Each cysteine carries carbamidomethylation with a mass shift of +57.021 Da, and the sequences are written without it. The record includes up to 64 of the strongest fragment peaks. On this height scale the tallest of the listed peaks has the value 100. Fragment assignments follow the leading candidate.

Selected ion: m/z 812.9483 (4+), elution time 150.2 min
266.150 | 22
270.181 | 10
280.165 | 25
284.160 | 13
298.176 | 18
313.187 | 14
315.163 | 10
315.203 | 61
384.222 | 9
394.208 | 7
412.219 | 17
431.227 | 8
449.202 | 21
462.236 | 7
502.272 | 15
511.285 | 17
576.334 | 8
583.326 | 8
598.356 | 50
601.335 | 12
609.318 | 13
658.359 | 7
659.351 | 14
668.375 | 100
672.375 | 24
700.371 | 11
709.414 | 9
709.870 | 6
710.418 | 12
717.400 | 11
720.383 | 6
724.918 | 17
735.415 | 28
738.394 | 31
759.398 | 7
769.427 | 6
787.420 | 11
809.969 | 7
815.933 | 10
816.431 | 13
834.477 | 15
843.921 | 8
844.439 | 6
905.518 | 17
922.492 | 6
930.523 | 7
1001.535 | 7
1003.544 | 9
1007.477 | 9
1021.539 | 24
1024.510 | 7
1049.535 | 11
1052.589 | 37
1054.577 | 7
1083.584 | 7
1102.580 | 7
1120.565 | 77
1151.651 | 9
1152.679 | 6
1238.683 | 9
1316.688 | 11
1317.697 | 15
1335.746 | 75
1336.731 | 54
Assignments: 668.375 (y13^2) | 1120.565 (b10) | 1335.746 (y13) | 315.203 (y3) | 598.356 (y6) | 1052.589 (y10) | 735.415 (y7) | 1021.539 (a9) | 672.375 (int(PIKDFA)) | 266.150 (int(PSV-H2O)) | 449.202 (b4) | 298.176 (y3-NH3) | 724.918 (y14^2) | 905.518 (y9) | 412.219 (int(PVTN)) | 511.285 (int(PVTNV)) | 1317.697 (b25-NH3^2) | 834.477 (y8) | 313.187 (int(NVV)) | 659.351 (b6) | 816.431 (b15^2 iso1) | 609.318 (b11^2) | 284.160 (int(PSV)) | 601.335 (int(PIKDF)) | 710.418 (y21^3) | 700.371 (b13-H2O^2) | 717.400 (y7-H2O) | 1316.688 (b12) | 1049.535 (b9) | 270.181 (int(VVA)) | 815.933 (b15^2) | 1238.683 (y12) | 384.222 (int(NVVA)) | 1151.651 (y11) | 431.227 (int(PSVF)) | 576.334 (y11^2) | 462.236 (int(KDFA)) | 809.969 (y16^2) | 769.427 (b7-H2O)
Best candidate: LGYDPIKDFAPVTNVVAIPSVFAVHPSVPAK, probability 99%
Modifications: none
Elemental formula: C154H238N36O41
Monoisotopic mass: 3247.7645 Da
Error: -0.1 ppm
Explained intensity: 75%
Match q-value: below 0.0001
Stretches of unproven order: L1-D4, P5-I6, K7-F9, T13-V15, V16-A17, P26-V28, P29-K31

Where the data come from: Sample from Cupriavidus metallidurans CH34. Experimental condition: medium: Tris-buffered mineral salt medium with sodium gluconate. Cleaved with trypsin. Spectra were acquired by HCD fragmentation; the instrument was Orbitrap Exploris 480.